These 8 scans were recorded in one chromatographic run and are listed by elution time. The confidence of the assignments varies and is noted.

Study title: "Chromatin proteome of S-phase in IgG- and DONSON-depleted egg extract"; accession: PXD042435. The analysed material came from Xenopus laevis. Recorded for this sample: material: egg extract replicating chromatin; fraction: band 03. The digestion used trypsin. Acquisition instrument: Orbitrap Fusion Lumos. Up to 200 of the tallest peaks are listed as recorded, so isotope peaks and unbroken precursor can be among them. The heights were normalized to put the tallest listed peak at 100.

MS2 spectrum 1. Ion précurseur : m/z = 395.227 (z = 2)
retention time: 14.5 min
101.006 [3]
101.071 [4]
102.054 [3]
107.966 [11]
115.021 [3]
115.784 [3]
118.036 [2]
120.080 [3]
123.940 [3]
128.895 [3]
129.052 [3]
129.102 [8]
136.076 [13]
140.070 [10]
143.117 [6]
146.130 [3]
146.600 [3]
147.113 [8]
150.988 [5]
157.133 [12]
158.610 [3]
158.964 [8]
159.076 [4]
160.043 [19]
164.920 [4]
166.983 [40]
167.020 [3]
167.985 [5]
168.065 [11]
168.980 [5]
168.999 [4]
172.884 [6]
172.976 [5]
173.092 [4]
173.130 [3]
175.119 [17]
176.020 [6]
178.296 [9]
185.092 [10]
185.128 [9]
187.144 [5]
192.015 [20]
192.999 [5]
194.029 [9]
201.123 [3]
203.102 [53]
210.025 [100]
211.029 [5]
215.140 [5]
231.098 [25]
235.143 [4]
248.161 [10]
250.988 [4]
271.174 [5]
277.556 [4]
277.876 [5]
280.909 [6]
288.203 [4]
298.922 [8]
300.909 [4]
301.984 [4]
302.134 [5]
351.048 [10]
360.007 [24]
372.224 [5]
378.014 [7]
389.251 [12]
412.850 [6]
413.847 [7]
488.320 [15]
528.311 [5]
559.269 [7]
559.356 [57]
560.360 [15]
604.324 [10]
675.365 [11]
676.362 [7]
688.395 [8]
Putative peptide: TEAVTIR (firm, 99%)
Molecular formula: C33H60N10O12; Theoretical neutral mass: 788.4392 Da; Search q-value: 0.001; Precursor neutral mass: 788.439 Da
Fragment assignments: y(1) (175.12); y(2) (288.20); y(3) (389.25); y(4) (488.32); y(5) (559.36); y(6) (688.40); b(2) (231.10); b(3) (302.13); y(2)-NH3 (271.17); y(3)-NH3 (372.22); a(2) (203.10); imm E (102.05); y(5) isotope (560.36)

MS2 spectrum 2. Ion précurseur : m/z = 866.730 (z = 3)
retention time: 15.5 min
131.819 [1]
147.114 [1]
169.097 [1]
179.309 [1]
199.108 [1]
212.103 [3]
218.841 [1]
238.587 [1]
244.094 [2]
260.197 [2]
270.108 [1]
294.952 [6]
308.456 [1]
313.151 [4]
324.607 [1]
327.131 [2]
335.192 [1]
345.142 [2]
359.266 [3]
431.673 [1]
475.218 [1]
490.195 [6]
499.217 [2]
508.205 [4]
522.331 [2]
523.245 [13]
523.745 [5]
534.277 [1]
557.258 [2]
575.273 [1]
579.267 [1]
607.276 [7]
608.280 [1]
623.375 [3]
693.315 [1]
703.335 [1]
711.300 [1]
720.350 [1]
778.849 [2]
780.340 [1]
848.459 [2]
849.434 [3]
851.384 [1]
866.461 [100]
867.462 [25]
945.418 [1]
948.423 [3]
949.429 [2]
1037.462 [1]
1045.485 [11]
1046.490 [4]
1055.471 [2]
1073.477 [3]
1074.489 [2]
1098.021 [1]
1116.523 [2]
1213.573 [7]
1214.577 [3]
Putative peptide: TPTSSTPGDTQPNTPAPPASNEDSTK (firm, 99%)
Molecular formula: C106H168N30O46; Theoretical neutral mass: 2597.1729 Da; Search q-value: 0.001; Precursor neutral mass: 2597.168 Da
Fragment assignments: y(1) (147.11); y(3) (335.19); y(5) (579.27); y(6) (693.32); y(7) (780.34); y(8) (851.38); y(9) (948.42); y(10) (1045.49); y(10)++ (523.25); y(11) (1116.52); y(12) (1213.57); b(2) (199.11); b(6) (575.27); b(10) (945.42); b(11) (1073.48); b(6)-H2O (557.26); b(11)-H2O (1055.47); internal PA (169.10); internal PN (212.10); internal NE (244.09); internal PGD (270.11); internal PNT (313.15); internal DTQ-H2O (327.13); internal DTQ (345.14); internal PGDTQ (499.22); y(10)++ isotope (523.75); y(9) isotope (949.43); y(10) isotope (1046.49); b(11) isotope (1074.49); y(12) isotope (1214.58)

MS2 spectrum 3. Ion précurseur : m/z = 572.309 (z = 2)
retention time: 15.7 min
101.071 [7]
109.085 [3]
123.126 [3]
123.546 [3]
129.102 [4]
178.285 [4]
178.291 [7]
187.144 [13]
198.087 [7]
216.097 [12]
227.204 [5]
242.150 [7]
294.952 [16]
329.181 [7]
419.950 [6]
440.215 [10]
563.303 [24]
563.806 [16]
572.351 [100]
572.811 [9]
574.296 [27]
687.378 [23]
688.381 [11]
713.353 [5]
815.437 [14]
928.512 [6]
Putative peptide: QSLQISNTPR (good, 90%)
Molecular formula: C47H82N16O17; Theoretical neutral mass: 1142.6044 Da; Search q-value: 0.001; Species: Xenopus laevis; Precursor neutral mass: 1142.603 Da
Fragment assignments: y(5) (574.30); y(6) (687.38); y(7) (815.44); y(8) (928.51); b(2) (216.10); b(3) (329.18); b(2)-H2O (198.09); b(4)-NH3 (440.22); a(1) (101.07); precursor-H2O++ (563.30); internal LQ (242.15); precursor-H2O++ isotope (563.81); y(6) isotope (688.38)

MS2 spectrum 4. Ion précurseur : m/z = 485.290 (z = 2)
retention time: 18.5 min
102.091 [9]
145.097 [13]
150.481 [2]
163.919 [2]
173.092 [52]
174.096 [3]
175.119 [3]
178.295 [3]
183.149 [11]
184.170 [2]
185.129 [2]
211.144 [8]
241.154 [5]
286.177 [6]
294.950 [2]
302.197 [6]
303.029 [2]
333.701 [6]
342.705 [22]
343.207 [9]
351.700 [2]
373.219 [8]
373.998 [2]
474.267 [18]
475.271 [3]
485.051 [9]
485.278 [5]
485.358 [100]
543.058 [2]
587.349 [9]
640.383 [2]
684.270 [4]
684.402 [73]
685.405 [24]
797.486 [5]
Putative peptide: TALPLTPTR (firm, 99%)
Molecular formula: C43H76N12O13; Theoretical neutral mass: 968.5655 Da; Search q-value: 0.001; Precursor neutral mass: 968.565 Da
Fragment assignments: y(1) (175.12); y(3) (373.22); y(4) (474.27); y(5) (587.35); y(6) (684.40); y(6)++ (342.71); y(7) (797.49); b(2) (173.09); b(3) (286.18); y(6)-H2O++ (333.70); a(2) (145.10); internal LP-CO (183.15); internal AL (185.13); internal LP (211.14); b(2) isotope (174.10); y(6)++ isotope (343.21); y(4) isotope (475.27); y(6) isotope (685.41)

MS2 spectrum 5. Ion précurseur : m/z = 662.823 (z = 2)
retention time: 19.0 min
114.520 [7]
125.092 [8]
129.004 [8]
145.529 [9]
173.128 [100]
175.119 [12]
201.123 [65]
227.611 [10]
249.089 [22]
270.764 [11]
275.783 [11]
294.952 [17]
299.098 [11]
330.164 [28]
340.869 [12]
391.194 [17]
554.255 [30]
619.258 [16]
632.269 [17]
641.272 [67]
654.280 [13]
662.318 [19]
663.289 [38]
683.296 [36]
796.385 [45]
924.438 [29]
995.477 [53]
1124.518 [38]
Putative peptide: SLEAQLEYTDR (firm, 99%)
Molecular formula: C56H89N15O22; Theoretical neutral mass: 1323.6307 Da; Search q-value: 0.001; Species: Xenopus laevis; Precursor neutral mass: 1323.631 Da
Fragment assignments: y(1) (175.12); y(3) (391.19); y(4) (554.26); y(5) (683.30); y(6) (796.39); y(7) (924.44); y(8) (995.48); y(9) (1124.52); b(2) (201.12); b(3) (330.16); a(2) (173.13)

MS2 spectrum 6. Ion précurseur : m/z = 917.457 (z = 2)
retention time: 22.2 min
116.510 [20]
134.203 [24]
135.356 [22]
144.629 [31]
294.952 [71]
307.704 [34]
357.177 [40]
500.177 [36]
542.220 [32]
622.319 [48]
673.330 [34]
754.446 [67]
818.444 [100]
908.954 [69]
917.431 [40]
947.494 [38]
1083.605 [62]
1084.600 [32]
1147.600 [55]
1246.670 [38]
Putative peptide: QLDC[Carbamidomethyl]AVSLEPVSM[Oxidation]IQK (good, 90%)
Molecular formula: C77H132N20O27S2; Theoretical neutral mass: 1832.9012 Da; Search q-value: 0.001; Precursor neutral mass: 1832.899 Da
Fragment assignments: y(5) (622.32); y(7) (818.44); y(8) (947.49); y(10) (1147.60); y(11) (1246.67); b(3) (357.18); y(7)-CH4SO (754.45); y(10)-CH4SO (1083.61); b(4)-NH3 (500.18); y(10)-CH4SO isotope (1084.60)

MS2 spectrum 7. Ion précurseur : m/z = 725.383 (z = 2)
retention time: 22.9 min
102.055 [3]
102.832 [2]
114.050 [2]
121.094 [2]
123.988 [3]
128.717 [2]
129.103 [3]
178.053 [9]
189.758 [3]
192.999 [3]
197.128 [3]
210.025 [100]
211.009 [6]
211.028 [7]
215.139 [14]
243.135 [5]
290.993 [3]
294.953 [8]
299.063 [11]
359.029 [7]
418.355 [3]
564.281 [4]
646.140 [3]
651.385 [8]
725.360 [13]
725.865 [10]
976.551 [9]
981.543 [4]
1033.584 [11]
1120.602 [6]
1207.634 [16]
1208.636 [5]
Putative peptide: EISSGPEVISYLR (good, 90%)
Molecular formula: C64H104N16O22; Theoretical neutral mass: 1448.7511 Da; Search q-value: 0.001; Precursor neutral mass: 1448.751 Da
Fragment assignments: y(5) (651.39); y(8) (976.55); y(10) (1120.60); y(11) (1207.63); b(2) (243.14); a(1) (102.06); a(2) (215.14); y(11) isotope (1208.64)

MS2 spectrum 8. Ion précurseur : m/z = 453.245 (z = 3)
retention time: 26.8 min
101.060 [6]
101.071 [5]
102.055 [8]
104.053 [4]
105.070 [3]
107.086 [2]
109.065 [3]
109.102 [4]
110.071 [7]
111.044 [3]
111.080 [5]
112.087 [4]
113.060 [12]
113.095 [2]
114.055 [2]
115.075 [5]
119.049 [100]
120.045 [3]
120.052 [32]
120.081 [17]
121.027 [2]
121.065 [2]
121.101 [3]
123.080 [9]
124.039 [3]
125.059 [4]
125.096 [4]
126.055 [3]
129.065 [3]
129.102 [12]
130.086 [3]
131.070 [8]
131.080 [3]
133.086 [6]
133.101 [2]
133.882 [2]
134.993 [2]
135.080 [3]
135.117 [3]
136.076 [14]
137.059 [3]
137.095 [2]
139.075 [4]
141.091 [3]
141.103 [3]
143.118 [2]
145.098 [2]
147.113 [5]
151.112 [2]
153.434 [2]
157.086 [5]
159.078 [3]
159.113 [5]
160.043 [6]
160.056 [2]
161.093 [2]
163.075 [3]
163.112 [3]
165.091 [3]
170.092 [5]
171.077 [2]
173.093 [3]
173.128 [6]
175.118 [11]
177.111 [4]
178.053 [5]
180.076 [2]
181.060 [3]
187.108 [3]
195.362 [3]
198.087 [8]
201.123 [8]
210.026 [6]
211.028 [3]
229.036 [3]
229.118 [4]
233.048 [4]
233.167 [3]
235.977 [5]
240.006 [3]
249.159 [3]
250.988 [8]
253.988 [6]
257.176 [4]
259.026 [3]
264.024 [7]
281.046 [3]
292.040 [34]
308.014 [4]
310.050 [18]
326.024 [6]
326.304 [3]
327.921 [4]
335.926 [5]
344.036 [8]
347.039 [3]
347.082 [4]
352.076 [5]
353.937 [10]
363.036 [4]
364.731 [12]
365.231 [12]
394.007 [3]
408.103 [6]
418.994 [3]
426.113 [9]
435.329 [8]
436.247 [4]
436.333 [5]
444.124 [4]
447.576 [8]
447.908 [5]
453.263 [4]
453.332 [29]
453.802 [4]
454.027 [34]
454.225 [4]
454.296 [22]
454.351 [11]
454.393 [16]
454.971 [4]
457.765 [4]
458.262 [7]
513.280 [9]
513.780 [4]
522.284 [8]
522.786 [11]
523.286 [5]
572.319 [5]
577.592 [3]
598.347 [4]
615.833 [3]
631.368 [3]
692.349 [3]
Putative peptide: no reliable match
Precursor neutral mass: 1356.713 Da